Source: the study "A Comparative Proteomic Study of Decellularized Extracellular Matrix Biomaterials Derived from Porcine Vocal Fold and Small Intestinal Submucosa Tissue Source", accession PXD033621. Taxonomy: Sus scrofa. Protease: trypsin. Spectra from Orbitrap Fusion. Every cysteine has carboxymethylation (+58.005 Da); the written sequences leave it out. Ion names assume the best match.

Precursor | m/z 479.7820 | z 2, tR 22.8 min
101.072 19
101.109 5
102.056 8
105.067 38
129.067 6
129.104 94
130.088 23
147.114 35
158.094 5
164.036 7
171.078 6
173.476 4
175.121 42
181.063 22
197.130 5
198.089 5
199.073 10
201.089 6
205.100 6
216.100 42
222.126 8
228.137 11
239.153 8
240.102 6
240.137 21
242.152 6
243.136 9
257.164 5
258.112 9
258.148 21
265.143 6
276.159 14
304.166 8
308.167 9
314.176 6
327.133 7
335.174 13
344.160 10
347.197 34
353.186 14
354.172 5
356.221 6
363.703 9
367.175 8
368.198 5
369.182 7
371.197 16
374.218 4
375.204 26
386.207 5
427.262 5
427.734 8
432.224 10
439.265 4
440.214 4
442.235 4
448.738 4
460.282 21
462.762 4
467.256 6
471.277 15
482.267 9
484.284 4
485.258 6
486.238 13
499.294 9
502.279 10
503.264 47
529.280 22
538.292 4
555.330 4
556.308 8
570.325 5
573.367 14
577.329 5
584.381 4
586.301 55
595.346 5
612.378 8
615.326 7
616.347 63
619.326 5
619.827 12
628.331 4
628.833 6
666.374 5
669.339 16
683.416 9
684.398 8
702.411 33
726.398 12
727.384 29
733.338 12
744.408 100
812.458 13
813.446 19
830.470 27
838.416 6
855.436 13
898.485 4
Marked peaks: y1 +K (147.11), y2 +E (276.16), y3 +A (347.20), y4 +I (460.28), y5 +I (573.37), y6 +E (702.41), y7 +Q (830.47), b2 +KQ (257.16), b3 +E (386.21), b4 +I (499.29), b5 +I (612.38), b6 +A (683.42), b7 +E (812.46), y1-H2O (129.10), y1-NH3 (130.09), y2-H2O (258.15), y6-H2O (684.40), y7-NH3 (813.45), b2-H2O (239.15), b2-NH3 (240.14), b3-H2O (368.20), b3-NH3 (369.18), b4-NH3 (482.27), b5-NH3 (595.35), a1 (101.11), a5 (584.38), precursor-NH3(2+) (471.28), int. IAE (314.18), int. QEI-H2O (353.19), int. EII (356.22), int. QEI (371.20), int. EIIA (427.26), int. QEII (484.28), Imm-Q (101.07), Imm-E (102.06)
Candidates, best first:
  KQEIIAEK - 0.99
Mods: none | Formula: C42H75N11O14 | Calculated monoisotopic mass: 957.5495 Da | Explained intensity: 38% | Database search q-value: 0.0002 | Protein's organism: Sus scrofa | Residues the ladder does not order: none
Probably mixed in: SQQLQAER, charge 2, m/z 480.25; its peaks: y1 (175.12), b2 (216.10), y2 (304.17), b3 (344.16), y3 (375.20), y4 (503.26), y5 (616.35), y6 (744.41)